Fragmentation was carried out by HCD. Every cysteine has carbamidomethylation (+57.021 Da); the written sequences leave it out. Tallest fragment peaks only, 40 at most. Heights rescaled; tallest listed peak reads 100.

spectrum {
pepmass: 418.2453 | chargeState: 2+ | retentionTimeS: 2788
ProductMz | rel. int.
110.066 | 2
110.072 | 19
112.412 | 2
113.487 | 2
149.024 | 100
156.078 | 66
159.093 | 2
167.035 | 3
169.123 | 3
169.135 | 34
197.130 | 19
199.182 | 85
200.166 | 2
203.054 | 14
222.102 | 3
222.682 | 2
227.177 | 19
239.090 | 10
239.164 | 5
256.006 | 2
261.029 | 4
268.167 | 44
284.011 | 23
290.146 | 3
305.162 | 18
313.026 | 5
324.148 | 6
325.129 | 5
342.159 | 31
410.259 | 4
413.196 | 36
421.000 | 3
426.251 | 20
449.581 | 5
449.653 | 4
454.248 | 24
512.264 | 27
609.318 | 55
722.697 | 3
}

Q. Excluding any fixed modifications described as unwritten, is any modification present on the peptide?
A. No, none to report.

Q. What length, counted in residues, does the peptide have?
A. The peptide has 7 residues.

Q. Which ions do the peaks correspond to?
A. 156.078 y1 | 342.159 y2 | 413.196 y3 | 512.264 y4 | 609.318 y5 | 305.162 y5 2+ | 227.177 b2 | 324.148 y2-H2O | 199.182 a2 | 169.135 PV-CO internal | 197.130 PV internal | 268.167 PVA internal | 454.248 PVAW internal | 110.072 Imm-H | 159.093 Imm-W

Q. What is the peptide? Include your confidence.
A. ILPVAWH
Confidence: 0.99

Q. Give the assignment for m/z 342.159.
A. The ion y2 accounts for m/z 342.159: the last 2 residues (WH), charge 1+.

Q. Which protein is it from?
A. Lactadherin (MFGE8, Q08431), residues 369 to 375.